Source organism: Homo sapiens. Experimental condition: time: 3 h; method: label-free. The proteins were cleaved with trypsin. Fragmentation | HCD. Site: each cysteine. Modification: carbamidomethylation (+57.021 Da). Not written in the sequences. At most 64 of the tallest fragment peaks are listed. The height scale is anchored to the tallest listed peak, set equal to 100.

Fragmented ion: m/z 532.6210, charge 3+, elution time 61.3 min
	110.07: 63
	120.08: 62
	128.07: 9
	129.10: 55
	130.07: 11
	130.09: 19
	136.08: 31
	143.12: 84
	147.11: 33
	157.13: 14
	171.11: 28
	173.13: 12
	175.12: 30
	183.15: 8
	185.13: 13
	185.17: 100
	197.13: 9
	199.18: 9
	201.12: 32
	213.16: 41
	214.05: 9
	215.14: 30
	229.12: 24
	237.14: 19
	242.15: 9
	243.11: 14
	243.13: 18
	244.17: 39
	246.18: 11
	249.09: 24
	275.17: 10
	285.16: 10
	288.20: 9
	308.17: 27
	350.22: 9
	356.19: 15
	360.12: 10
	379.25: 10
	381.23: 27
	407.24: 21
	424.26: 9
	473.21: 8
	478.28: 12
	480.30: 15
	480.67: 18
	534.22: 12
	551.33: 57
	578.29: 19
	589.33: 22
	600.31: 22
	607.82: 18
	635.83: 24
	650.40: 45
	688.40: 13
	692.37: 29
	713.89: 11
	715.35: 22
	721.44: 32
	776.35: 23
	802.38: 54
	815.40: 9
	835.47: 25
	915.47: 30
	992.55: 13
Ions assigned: 147.11 [y1], 244.17 [y2], 381.23 [y3], 480.30 [y4], 551.33 [y5], 650.40 [y6], 721.44 [y7], 992.55 [y10], 243.13 [b2], 776.35 [b7], 129.10 [y1-H2O], 130.09 [y1-NH3], 473.21 [b4-H2O], 215.14 [a2], 242.15 [int(AVA)], 308.17 [int(AVH)], 407.24 [int(VAVH)], 110.07 [Imm-H]
Interpretation: IETM[+15.9949]LGDVAVAVHPK
Confidence: very strong
Other candidates: none
Modifications: oxidation on M4 | Chemical formula: C70H118N18O22S | Calculated monoisotopic mass: 1594.8389 Da | Explained intensity: 35% | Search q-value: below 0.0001 | Protein: Valine--tRNA ligase (VARS1, P26640) | Residues: 538-552 | Species: Homo sapiens | Residues whose order the peaks leave open: I1-E2, T3-L5, G6-D7
Probable second peptide in the scan: VILAGNLLSHSTQSR/3 at m/z 532.63, with 175.12 [y1], 213.16 [b2], 578.29 [y5], 715.35 [y6], 802.38 [y7], 915.47 [y8]